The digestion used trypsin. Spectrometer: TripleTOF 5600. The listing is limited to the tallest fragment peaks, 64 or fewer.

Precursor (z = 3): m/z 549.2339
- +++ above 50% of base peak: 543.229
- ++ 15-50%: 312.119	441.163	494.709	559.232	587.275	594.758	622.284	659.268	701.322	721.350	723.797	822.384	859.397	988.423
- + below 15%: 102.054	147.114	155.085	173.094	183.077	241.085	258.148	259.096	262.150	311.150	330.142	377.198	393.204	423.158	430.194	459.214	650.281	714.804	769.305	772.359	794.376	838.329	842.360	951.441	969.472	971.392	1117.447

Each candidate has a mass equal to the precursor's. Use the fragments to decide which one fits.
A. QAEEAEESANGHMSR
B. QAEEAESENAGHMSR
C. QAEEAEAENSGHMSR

Choice A, QAEEAEESANGHMSR. b and y ions that find a matching peak: 13 for A, 10 for B and 9 for C.

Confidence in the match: 0.99
Peak identities: 102.054 (immonium E), 183.077 (b2-NH3+), 262.150 (y2+), 312.119 (b3-NH3+), 330.142 (internal SANG), 430.194 (y8++), 441.163 (b4-NH3+), 494.709 (y9++), 543.229 (parent-H2O+++), 559.232 (y10++), 587.275 (y5+), 594.758 (y11++), 650.281 (y12-H2O++), 659.268 (y12++), 701.322 (y6+), 714.804 (y13-H2O++), 723.797 (y13++), 769.305 (b7-H2O+), 772.359 (y7+), 842.360 (y8-NH3+), 859.397 (y8+), 971.392 (y9-NH3+), 988.423 (y9+), 1117.447 (y10+)